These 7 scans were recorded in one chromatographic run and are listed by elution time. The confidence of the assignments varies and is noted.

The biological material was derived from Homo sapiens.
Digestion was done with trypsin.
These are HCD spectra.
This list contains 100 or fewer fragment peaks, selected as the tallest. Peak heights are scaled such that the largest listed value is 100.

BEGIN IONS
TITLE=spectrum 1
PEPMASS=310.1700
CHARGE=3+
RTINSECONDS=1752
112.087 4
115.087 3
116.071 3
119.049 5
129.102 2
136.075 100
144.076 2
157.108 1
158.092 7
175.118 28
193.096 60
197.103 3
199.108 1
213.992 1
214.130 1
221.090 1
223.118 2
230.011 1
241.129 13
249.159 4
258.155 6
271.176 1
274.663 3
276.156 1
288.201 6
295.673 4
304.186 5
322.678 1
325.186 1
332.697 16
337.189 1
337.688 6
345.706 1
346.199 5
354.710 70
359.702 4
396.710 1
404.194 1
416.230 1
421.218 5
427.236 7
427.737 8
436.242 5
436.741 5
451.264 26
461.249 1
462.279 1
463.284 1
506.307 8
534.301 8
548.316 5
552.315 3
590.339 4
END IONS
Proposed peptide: GYRTYLR
How sure: 99%
Share of listed intensity explained: 75%; Order not fixed by the main ion series: none
Peak labels: y1+ = 175.118, y2+ = 288.201, y3+ = 451.264, y4+ = 552.315, y5++ = 354.710, y6++ = 436.242, b2+ = 221.090, y1-H2O+ = 157.108, y1-NH3+ = 158.092, y2-NH3+ = 271.176, y4-H2O+ = 534.301, y5-H2O++ = 345.706, y5-NH3++ = 346.199, y6-H2O++ = 427.236, a2+ = 193.096, internal-RT = 258.155, internal-YRT = 421.218, imm(R-NH3) = 112.087, imm(Y) = 136.075, y6++ iso1 = 436.741

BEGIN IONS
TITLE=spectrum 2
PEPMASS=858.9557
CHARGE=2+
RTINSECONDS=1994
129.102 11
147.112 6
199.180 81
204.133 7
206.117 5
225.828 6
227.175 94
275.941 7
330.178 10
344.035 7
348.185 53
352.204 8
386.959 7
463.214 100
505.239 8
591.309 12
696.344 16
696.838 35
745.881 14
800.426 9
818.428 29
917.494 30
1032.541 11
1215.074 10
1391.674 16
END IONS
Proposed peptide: ILVSNGTDVNLKN[Deamidated]GSGK
How sure: 99%
Share of listed intensity explained: 84%; Order not fixed by the main ion series: S4-T7, N10-L11, G14-S15
Peak labels: y1+ = 147.112, y2+ = 204.133, y4+ = 348.185, y5+ = 463.214, y6+ = 591.309, y8+ = 818.428, y9+ = 917.494, y10+ = 1032.541, y14+ = 1391.674, y14++ = 696.344, y15++ = 745.881, b2+ = 227.175, b8+ = 800.426, y1-H2O+ = 129.102, y4-H2O+ = 330.178, a2+ = 199.180

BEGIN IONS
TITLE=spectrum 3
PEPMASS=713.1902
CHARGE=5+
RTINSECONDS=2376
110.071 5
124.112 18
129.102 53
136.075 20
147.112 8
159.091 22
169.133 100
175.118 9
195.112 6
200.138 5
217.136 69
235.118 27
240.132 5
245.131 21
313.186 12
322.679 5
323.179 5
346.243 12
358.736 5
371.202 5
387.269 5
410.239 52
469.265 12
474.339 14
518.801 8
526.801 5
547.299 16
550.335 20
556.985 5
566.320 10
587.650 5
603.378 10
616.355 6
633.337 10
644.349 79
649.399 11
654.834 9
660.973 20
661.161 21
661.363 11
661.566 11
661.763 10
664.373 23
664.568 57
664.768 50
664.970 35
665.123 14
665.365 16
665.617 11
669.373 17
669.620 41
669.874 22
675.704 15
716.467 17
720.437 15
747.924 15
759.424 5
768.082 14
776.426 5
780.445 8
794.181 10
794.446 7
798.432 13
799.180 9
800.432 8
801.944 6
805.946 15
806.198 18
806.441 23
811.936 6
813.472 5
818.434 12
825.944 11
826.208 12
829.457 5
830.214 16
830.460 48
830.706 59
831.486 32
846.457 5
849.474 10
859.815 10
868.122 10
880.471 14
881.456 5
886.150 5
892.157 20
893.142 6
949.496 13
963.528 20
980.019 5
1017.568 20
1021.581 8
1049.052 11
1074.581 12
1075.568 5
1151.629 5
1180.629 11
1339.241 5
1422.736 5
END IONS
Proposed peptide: IMPPSKPHPPVVGKVTHHSIELYWDLEKKAK
How sure: 99%
Share of listed intensity explained: 37%; Order not fixed by the main ion series: I1-M2, P3-H8, P10-V11, V12-G13, V15-H17, S19-I20, E21-L22, K29-A30
Peak labels: y1+ = 147.112, y3+ = 346.243, y4+ = 474.339, y5+ = 603.378, y6+ = 716.467, y6++ = 358.736, y7+ = 831.486, y8+ = 1017.568, y9+ = 1180.629, y11+ = 1422.736, y13++ = 811.936, y14++ = 880.471, y17++ = 1049.052, y20+++ = 794.446, y22+++ = 859.815, y23+++ = 892.157, b2+ = 245.131, b13++ = 669.373, b25+++ = 949.496, y1-H2O+ = 129.102, y2-H2O+ = 200.138, y7-H2O+ = 813.472, y12-H2O++ = 759.424, a2+ = 217.136, internal-PSK = 313.186, internal-PPSK = 410.239, internal-PSKPH = 547.299, internal-PPSKPH = 644.349, imm(H) = 110.071, imm(Y) = 136.075, imm(W) = 159.091, b13++ iso1 = 669.874

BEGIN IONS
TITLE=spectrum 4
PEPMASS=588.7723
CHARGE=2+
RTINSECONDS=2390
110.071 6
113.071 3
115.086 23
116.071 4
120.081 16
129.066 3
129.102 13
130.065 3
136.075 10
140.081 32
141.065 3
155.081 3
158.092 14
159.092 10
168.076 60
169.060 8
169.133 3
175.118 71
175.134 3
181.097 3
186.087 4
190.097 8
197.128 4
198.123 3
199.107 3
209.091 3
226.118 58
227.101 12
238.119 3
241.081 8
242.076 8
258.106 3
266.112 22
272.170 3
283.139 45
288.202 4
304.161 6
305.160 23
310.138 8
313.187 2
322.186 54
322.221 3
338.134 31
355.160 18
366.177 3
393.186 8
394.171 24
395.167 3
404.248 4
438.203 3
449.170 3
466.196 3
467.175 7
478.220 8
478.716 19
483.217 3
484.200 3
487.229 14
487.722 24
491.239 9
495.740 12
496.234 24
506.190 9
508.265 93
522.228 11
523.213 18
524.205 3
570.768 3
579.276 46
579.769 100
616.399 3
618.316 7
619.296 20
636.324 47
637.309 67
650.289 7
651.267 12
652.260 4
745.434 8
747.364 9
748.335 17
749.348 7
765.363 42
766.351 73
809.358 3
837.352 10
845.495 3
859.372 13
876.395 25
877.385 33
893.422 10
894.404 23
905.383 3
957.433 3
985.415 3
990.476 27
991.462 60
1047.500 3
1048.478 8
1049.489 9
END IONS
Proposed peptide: QGPQEQ[Deamidated]WFR
How sure: 75%
Alternatives: QGPQ[Deamidated]EQWFR (20%)
Same sequence; the site is what is uncertain.
Peak labels, taking the likeliest candidate: y1+ = 175.118, y2+ = 322.186, y3+ = 508.265, y4+ = 637.309, y5+ = 766.351, y6+ = 894.404, y7+ = 991.462, y7++ = 496.234, y8+ = 1048.478, b2+ = 186.087, b3+ = 283.139, y2-NH3+ = 305.160, y3-NH3+ = 491.239, y4-H2O+ = 619.296, y5-H2O+ = 748.335, y6-H2O+ = 876.395, y6-NH3+ = 877.385, y7-H2O++ = 487.229, y7-NH3++ = 487.722, b2-H2O+ = 168.076, b2-NH3+ = 169.060, b3-NH3+ = 266.112, b4-H2O+ = 393.186, b4-NH3+ = 394.171, b5-H2O+ = 522.228, b5-NH3+ = 523.213, b6-H2O+ = 651.267, b6-NH3+ = 652.260, b7-H2O+ = 837.352, a2+ = 158.092, p-H2O++ = 579.769, internal-GP = 155.081, internal-PQ-CO = 198.123, internal-PQ = 226.118, internal-QE = 258.106, internal-PQE = 355.160, internal-PQEQ[Deamidated] = 484.200, imm(F) = 120.081, imm(W) = 159.092, y8+ iso1 = 1049.489

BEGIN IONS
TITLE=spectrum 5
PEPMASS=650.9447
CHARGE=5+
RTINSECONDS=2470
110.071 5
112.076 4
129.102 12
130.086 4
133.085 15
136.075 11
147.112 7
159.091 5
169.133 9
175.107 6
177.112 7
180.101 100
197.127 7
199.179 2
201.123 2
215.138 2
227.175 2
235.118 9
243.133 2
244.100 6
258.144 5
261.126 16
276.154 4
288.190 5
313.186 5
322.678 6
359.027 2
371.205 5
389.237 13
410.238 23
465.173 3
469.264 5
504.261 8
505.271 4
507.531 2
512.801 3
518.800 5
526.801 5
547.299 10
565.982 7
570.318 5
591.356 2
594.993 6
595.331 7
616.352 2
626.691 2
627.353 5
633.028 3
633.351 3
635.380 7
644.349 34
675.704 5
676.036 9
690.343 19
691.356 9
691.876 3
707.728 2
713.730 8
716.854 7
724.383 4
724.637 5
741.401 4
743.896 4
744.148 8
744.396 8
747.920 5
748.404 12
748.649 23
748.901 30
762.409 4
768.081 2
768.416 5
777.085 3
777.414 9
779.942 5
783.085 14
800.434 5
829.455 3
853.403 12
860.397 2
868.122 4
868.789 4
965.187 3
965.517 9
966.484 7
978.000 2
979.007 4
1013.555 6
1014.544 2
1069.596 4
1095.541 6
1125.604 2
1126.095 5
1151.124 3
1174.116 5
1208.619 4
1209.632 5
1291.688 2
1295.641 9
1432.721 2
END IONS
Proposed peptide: IM[Oxidation]PPSKPHPPVVGKVTHHSIELYWDLEK
How sure: 99%
Share of listed intensity explained: 39%; Order not fixed by the main ion series: I1-M2, P4-H8, P10-V12, G13-H17
Peak labels: y1+ = 147.112, y2+ = 276.154, y3+ = 389.237, y4+ = 504.261, y5+ = 690.343, y6+ = 853.403, y7+ = 966.484, y8+ = 1095.541, y9+ = 1208.619, y10+ = 1295.641, y11+ = 1432.721, y11++ = 716.854, y16++ = 978.000, y19++ = 1125.604, y20++ = 1174.116, y20+++ = 783.085, y25+++ = 965.187, b2+ = 261.126, b21+++ = 762.409, y1-H2O+ = 129.102, y1-NH3+ = 130.086, y2-H2O+ = 258.144, b2-CH4SO+ = 197.127, b20-H2O++ = 1069.596, internal-PSK = 313.186, internal-PPSK = 410.238, internal-YWD = 465.173, internal-PSKPH = 547.299, internal-PPSKPH = 644.349, imm(H) = 110.071, imm(Y) = 136.075, imm(W) = 159.091, y25+++ iso1 = 965.517, y9+ iso1 = 1209.632

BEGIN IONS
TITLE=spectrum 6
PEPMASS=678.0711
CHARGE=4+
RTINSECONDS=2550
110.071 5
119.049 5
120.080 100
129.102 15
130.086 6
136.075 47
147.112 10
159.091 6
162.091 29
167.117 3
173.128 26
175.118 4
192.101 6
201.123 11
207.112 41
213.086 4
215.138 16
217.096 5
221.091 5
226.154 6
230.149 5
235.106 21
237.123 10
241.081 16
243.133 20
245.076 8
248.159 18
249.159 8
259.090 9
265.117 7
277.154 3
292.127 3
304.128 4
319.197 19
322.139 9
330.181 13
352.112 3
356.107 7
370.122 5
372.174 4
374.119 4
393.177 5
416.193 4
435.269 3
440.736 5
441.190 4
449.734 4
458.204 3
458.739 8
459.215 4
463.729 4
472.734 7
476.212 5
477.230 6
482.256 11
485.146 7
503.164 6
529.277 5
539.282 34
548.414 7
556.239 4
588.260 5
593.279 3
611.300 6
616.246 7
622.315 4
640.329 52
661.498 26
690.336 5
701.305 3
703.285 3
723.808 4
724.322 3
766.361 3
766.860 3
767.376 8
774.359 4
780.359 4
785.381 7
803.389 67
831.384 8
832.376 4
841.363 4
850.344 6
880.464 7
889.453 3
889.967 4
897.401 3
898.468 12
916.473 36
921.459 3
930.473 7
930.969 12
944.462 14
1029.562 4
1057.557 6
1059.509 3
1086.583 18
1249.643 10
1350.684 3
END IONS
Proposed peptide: FSIEEEDPKM[Oxidation]HTYGIIYTGYATK
How sure: 99%
Share of listed intensity explained: 76%; Order not fixed by the main ion series: F1-S2, I3-E4, E5-D7, P8-H11
Peak labels: y1+ = 147.112, y2+ = 248.159, y3+ = 319.197, y4+ = 482.256, y5+ = 539.282, y6+ = 640.329, y7+ = 803.389, y8+ = 916.473, y8++ = 458.739, y9+ = 1029.562, y10+ = 1086.583, y11+ = 1249.643, y12+ = 1350.684, y16++ = 930.473, b2+ = 235.106, b4+ = 477.230, b7+ = 850.344, b15++ = 897.401, y1-H2O+ = 129.102, y1-NH3+ = 130.086, y2-H2O+ = 230.149, y6-H2O+ = 622.315, y7-H2O+ = 785.381, y8-H2O+ = 898.468, y8-H2O++ = 449.734, y16-H2O++ = 921.459, b2-H2O+ = 217.096, b3-H2O+ = 330.181, b4-H2O+ = 459.215, b5-H2O+ = 588.260, a2+ = 207.112, internal-SI-CO = 173.128, internal-SI = 201.123, internal-DP = 213.086, internal-IE-CO = 215.138, internal-YG = 221.091, internal-PK = 226.154, internal-TY-CO = 237.123, internal-EE-H2O = 241.081, internal-IE = 243.133, internal-ED = 245.076, internal-IY-CO = 249.159, internal-EE = 259.090, internal-TY = 265.117, internal-IY = 277.154, internal-GYA = 292.127, internal-TYG-H2O = 304.128, internal-TYG = 322.139, internal-EED-H2O = 356.107, internal-IEE = 372.174, internal-EED = 374.119, internal-TGYA = 393.177, internal-PKM[Oxidation]HTY = 774.359, imm(H) = 110.071, imm(F) = 120.080, imm(Y) = 136.075, y16++ iso1 = 930.969

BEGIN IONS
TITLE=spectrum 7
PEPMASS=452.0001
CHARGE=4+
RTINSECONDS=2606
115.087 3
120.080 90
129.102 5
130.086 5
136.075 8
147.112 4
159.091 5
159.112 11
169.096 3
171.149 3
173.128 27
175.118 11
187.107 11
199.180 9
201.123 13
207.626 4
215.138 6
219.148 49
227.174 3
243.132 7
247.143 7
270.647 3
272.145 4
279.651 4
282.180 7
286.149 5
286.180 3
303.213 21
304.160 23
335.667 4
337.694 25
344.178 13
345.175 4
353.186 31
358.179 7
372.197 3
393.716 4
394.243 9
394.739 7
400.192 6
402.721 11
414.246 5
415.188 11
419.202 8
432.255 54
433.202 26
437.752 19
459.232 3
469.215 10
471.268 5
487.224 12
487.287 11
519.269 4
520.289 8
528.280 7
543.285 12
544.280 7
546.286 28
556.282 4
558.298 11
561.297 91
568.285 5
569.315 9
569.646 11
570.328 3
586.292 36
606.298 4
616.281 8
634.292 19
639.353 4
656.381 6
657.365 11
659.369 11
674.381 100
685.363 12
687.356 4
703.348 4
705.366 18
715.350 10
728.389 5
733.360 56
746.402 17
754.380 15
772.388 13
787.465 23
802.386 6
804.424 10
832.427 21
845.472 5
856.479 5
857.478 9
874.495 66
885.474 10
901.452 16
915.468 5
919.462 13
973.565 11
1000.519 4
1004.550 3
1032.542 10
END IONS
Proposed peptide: VFDRQSVVSLLEERK
How sure: 99%
Share of listed intensity explained: 63%; Order not fixed by the main ion series: D3-S6
Peak labels: y1+ = 147.112, y2+ = 303.213, y3+ = 432.255, y4+ = 561.297, y5+ = 674.381, y5++ = 337.694, y6+ = 787.465, y7+ = 874.495, y7++ = 437.752, y8+ = 973.565, y8++ = 487.287, y13+++ = 520.289, y14+++ = 569.315, b2+ = 247.143, b6+ = 733.360, b7+ = 832.427, y1-H2O+ = 129.102, y1-NH3+ = 130.086, y3-H2O+ = 414.246, y3-H2O++ = 207.626, y4-H2O+ = 543.285, y4-H2O++ = 272.145, y7-H2O+ = 856.479, b6-H2O+ = 715.350, b6-H2O++ = 358.179, b9-H2O+ = 1000.519, a2+ = 219.148, a6+ = 705.366, internal-SV-CO = 159.112, internal-SV-H2O = 169.096, internal-SL-CO = 173.128, internal-SV = 187.107, internal-LL-CO = 199.180, internal-SL = 201.123, internal-LE-CO = 215.138, internal-LL = 227.174, internal-LE = 243.132, internal-ER = 286.149, internal-RQS = 372.197, internal-DRQ = 400.192, internal-FDR = 419.202, internal-RQSV = 471.268, internal-DRQS = 487.224, internal-LEER = 528.280, imm(F) = 120.080, y14+++ iso1 = 569.646